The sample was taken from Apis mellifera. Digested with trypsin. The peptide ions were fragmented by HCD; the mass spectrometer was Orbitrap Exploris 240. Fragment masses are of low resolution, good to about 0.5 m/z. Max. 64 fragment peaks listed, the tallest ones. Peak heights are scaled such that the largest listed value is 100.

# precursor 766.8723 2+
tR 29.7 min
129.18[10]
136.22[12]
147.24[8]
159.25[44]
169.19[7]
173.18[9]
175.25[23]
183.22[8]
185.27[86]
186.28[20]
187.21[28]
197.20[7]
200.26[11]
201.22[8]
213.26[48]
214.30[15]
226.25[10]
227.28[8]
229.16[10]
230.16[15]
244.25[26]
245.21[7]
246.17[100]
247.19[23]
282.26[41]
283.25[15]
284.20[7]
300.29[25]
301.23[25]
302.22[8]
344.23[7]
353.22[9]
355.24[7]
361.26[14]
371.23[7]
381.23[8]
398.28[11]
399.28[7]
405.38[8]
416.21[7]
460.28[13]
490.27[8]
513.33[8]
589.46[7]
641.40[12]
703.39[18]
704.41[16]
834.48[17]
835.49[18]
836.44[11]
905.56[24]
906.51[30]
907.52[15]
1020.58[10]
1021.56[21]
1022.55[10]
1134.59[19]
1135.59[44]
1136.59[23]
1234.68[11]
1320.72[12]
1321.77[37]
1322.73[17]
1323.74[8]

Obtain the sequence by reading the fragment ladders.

The precursor has m/z 766.8723 and charge 2+, which gives a neutral mass of 1531.730 Da.

Here is the y series, read from the C-terminus and starting from water plus a proton (19.018):
y1 175.25: +156.23 = R
y2 246.17: +70.92 = A
y3 361.26: +115.09 = D
y4 460.28: +99.02 = V
y5 589.46: +129.18 = E
y6 703.39: +113.93 = N
y7 834.48: +131.09 = M
y8 905.56: +71.08 = A
y9 1020.58: +115.02 = D
y10 1134.59: +114.01 = N
y 1320.72: +186.13 = a gap that may be W, or A + D, or E + G, or S + V (this step gives no order)
Gap between the last y ion and the whole peptide (MH+): 212.02 = a gap that may be D + P, or L/I + V (this step gives no order)

b ions in order from the N-terminus, measured from a proton (1.007):
b2 213.26: +212.25 = a gap that may be D + P, or L/I + V (this step gives no order)
b3 300.29: +87.03 = S
b5 513.33: +213.04 = a gap that may be G + R, or N + V (this step gives no order)

Between the cleavages of b 300.29 and y 1134.59, by the precursor mass: 98.86 = V

Combined: [212.25 Da]SVNDAMNEVDAR. These steps give only the mass of each gap.

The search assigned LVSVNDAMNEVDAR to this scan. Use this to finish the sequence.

Gap 212.25 -> LV (212.152)
Calculated mass 1531.730 Da; observed 1531.730 Da.

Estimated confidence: near certain
Annotation:
y1: 175.25
y2: 246.17
y3: 361.26
y4: 460.28
y5: 589.46
y6: 703.39
y7: 834.48
y8: 905.56
y9: 1020.58
y10: 1134.59
y12: 1320.72
b2: 213.26
b3: 300.29
b5: 513.33
y2-NH3: 229.16
y3-NH3: 344.23
b3-H2O: 282.26
b4-H2O: 381.23
a2: 185.27
a4: 371.23